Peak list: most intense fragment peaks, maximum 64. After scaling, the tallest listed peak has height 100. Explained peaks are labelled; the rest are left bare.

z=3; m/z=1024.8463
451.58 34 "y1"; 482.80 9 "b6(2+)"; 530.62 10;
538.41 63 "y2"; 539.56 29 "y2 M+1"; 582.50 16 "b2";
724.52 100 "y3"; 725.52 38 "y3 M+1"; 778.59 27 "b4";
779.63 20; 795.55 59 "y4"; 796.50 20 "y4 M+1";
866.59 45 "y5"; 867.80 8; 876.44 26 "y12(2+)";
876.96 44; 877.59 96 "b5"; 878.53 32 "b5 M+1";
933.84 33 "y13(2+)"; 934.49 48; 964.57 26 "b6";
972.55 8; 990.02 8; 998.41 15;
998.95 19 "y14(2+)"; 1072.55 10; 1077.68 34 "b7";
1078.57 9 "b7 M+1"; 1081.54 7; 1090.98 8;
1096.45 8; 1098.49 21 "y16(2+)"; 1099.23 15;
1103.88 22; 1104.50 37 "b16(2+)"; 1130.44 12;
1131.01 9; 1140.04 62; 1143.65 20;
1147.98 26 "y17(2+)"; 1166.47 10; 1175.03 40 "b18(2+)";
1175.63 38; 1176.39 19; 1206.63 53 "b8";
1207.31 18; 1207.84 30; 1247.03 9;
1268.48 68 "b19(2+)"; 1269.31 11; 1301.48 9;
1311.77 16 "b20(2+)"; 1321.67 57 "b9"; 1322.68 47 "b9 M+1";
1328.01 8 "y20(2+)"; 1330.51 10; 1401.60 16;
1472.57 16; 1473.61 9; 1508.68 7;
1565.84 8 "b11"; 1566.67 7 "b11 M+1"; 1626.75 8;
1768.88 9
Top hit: (tmtpro)-NYPVVSIEDPFD(-h2o)QDDWAAWSK(tmtpro)
Match confidence: 0.30
Runners-up: (tmtpro)-NYPVVSIEDPFDQD(-h2o)DWAAWSK(tmtpro) (0.30); (tmtpro)-NYPVVSIEDPFDQDD(-h2o)WAAWSK(tmtpro) (0.30)
Protein match: Gamma-enolase (Eno2, P17183)
Protein positions: 286-306
Protein's organism: Mus musculus
Precursor neutral mass: 3071.517 Da

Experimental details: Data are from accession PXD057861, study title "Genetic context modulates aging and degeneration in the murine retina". The material is from Mus musculus. Half retinas extracted in methanol:acetonitrile:water, protein pellets resolubilized, reduced, alkylated, trypsin digested, C18 cleaned, TMTpro 16-plex labelled with pooled carrier; nanoLC 180 min on Orbitrap Eclipse with FAIMS, SPS MS3 real-time search, positive mode. The sample: material: retina; mixed conditions: nine mouse strains at 4, 12 and 18 months, both sexes, plus pooled carrier channel. For digestion, trypsin was used. Acquired on Orbitrap Eclipse with CID. Fragments were measured at unit resolution, so match them within 0.5 m/z.